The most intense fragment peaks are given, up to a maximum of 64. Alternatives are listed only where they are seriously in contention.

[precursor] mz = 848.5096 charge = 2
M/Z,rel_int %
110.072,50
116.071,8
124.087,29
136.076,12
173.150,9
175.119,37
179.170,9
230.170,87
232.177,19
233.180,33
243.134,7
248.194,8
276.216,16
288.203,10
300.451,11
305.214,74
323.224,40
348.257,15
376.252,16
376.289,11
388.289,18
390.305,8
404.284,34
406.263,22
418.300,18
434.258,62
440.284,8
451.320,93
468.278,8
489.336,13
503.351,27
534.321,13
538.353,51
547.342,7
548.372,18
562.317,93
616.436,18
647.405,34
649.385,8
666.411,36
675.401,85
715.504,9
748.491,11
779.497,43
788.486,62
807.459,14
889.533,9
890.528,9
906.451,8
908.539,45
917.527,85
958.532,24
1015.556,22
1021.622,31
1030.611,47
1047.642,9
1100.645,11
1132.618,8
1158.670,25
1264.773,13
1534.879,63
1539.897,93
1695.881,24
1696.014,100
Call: (+304.21)-EQIIELQSK(+304.21)
Reliability: 99%
Runners-up: none
Modifications: a TMTpro tag on the N-terminus and a TMTpro tag on K9
Chemical formula: C63[13C]14H132N14[15N]4O23
Calculated monoisotopic mass: 1695.0064 Da
Precursor error: -1.0 ppm
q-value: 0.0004
Taxon: Homo sapiens
Residues the ladder does not order: none
Fragment ions: internal IE (243.134) | intact tag (305.214) | a_1 (406.263) | b_1 (434.258) | y_1 (451.320) | a_2 (534.321) | y_2 (538.353) | b_2 (562.317) | a_3 (647.405) | y_3-NH3 (649.385) | y_3 (666.411) | b_3 (675.401) | y_4 (779.497) | b_4 (788.486) | a_5 (889.533) | y_5-H2O (890.528) | y_5 (908.539) | b_5 (917.527) | y_6 (1021.622) | b_6 (1030.611) | b_7 (1158.670) | prec (1696.014)

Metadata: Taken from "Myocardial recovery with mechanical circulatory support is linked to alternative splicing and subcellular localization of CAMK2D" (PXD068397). The sample comes from Homo sapiens. The proteins were cleaved with trypsin. Instrument used: Q Exactive HF-X. The peak lists were processed by MaxQuant, which moves fragments of known charge to their 1+ m/z.